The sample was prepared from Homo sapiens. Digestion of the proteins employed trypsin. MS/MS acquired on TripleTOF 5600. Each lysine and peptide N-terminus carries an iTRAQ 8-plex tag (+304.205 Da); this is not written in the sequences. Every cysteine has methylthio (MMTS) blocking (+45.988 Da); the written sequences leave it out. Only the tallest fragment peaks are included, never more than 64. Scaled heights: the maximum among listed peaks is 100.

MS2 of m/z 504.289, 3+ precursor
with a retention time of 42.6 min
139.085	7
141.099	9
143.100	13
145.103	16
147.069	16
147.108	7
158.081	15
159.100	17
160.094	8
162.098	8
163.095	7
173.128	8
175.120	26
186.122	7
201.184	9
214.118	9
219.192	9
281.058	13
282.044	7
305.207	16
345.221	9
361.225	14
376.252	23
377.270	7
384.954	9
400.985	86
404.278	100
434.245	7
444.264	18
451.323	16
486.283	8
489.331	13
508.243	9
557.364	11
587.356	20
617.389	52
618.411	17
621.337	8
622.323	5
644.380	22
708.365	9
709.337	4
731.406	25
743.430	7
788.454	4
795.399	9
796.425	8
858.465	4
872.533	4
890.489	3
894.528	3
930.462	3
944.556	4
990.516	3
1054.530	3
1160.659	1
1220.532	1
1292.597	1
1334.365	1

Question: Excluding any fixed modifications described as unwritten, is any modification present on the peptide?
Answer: Yes: oxidation on M8.

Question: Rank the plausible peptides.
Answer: {"VVNVSSIM[Oxidation]SVR": "99%"}

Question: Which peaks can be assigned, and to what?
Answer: 175.120 -> y1 | 621.337 -> y5 | 708.365 -> y6 | 795.399 -> y7 | 404.278 -> b1 | 617.389 -> b3

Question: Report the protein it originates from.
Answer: Carbonyl reductase [NADPH] 1 (CBR1, P16152), residues 135 to 145.

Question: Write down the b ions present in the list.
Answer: b1 and b3.